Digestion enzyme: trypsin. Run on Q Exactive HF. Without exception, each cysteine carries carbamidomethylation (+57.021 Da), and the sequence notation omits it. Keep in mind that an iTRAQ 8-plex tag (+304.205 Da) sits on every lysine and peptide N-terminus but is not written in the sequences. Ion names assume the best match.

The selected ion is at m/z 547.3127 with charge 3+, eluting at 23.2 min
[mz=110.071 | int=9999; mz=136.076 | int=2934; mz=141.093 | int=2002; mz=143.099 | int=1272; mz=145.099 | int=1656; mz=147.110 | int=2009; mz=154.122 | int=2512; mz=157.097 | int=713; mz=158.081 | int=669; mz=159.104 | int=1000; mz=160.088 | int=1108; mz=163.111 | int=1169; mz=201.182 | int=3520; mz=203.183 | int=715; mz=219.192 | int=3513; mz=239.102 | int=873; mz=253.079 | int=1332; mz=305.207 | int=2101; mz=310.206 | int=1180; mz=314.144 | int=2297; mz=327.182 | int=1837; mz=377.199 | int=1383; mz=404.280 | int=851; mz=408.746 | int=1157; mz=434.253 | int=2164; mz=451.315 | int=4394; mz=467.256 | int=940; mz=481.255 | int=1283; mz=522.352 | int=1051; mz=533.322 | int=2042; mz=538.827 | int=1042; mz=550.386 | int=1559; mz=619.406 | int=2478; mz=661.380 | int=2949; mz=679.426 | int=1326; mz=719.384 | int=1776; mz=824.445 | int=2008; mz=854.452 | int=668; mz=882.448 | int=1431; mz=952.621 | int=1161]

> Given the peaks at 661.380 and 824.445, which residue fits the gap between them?
The distance between the peaks is 163.065, which fits the residue mass of tyrosine (Y), 163.063.

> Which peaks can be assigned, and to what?
mz,ion
451.315,y1 +K
550.386,y2 +V
679.426,y3 +E
408.746,y4(2+) +H
434.253,b1 +E
533.322,b2 +V
661.380,b3 +Q
824.445,b4 +Y
481.255,b5(2+) +H
110.071,imm. H
136.076,imm. Y

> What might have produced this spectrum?
EVQYHEVK 99%

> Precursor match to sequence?
That is an error of -1.7 ppm, since the calculated m/z is 547.3136.

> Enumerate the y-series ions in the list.
y1, y2, y3 and y4.

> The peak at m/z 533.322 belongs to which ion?
What appears at m/z 533.322 is b2, namely the first 2 residues (EV), charge 1+.

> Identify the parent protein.
Uncharacterized protein (C7M84_021883, A0A3R7QZL5), residues 416 to 423.